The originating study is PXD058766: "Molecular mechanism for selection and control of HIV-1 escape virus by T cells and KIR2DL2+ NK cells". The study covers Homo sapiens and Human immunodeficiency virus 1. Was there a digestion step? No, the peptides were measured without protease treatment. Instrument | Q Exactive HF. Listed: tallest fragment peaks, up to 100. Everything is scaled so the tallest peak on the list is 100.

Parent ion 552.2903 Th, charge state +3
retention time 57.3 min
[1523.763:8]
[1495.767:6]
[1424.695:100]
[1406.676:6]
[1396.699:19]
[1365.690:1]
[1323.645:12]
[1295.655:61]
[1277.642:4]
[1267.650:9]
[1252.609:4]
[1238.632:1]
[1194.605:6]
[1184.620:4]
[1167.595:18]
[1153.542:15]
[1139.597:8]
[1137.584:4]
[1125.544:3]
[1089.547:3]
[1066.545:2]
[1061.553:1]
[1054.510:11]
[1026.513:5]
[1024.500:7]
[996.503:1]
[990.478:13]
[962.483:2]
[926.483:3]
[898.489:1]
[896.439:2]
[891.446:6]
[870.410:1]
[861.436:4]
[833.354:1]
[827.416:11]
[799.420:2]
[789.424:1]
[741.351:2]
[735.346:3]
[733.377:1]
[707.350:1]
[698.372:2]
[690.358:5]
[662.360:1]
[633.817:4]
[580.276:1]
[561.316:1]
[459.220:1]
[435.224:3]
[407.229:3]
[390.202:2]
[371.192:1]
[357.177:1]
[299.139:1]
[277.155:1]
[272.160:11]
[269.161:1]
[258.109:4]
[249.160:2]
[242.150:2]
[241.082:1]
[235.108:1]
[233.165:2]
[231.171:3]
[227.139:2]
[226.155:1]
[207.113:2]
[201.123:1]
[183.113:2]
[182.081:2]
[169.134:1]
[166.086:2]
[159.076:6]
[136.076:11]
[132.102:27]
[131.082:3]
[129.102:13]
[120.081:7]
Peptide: TGLYYHRYLQEVI (99%)
Theoretical neutral mass: 1653.8515 Da
Precursor error: -1.5 ppm
Share of listed intensity explained: 68%
Bond coverage: 10 of 12
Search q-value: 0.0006
Protein's organism: Homo sapiens
Measured neutral mass: 1653.849 Da
Order not shown by the fragments: T1-G2, Y5-H6
Peak annotations: a2 131.082, y1 132.102, Y immonium 136.076, b2 159.076, y2 231.171, LQ internal 242.150, LY-CO internal 249.160, QE internal 258.109, b3 272.160, LY internal 277.155, QEV internal 357.177, LQE internal 371.192, a4 407.229, b4 435.224, RYLQ internal 561.316, b5-H2O 580.276, a6 707.350, b6 735.346, b7 891.446, a8 1026.513, b8 1054.510, a9 1139.597, b9 1167.595, a10 1267.650, b10-H2O 1277.642, b10 1295.655, y10-H2O 1365.690, a11 1396.699, b11-H2O 1406.676, b11 1424.695, a12 1495.767, b12 1523.763